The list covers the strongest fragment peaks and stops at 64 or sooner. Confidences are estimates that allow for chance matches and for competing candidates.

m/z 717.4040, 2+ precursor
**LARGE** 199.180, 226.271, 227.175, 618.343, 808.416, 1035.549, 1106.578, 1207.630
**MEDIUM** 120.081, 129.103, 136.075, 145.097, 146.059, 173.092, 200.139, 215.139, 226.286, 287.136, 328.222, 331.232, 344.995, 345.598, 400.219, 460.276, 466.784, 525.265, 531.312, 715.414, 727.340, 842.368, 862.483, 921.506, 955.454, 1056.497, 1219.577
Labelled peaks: 331.232 [y3 +LAK], 460.276 [y4 +E], 531.312 [y5 +A], 618.343 [y6 +S], 808.416 [y7 +W(+3.99)], 921.506 [y8 +L], 1035.549 [y9 +N], 1106.578 [y10 +A], 1207.630 [y11 +T], 227.175 [b2 +IL], 328.222 [b3 +T], 129.103 [y1-H2O], 200.139 [y2-H2O], 199.180 [a2], 145.097 [TA-CO internal], 173.092 [TA internal], 215.139 [LT internal], 287.136 [TAN internal], 400.219 [LTAN internal]
Rank 1: ILTANLW(+3.99)SAELAK
Estimated confidence: 90%
Calculated mass: 1432.7926 Da; Error: +0.6 ppm; Explained intensity: 60%; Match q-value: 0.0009; Measured neutral mass: 1432.793 Da

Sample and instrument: Species listed for the study: Synechocystis sp. PCC 6803 and Chlamydomonas reinhardtii. The sample: extract: co-immunoprecipitation eluate, in-gel trypsin digest. Peptides were generated by digestion with trypsin. Fragmentation | HCD.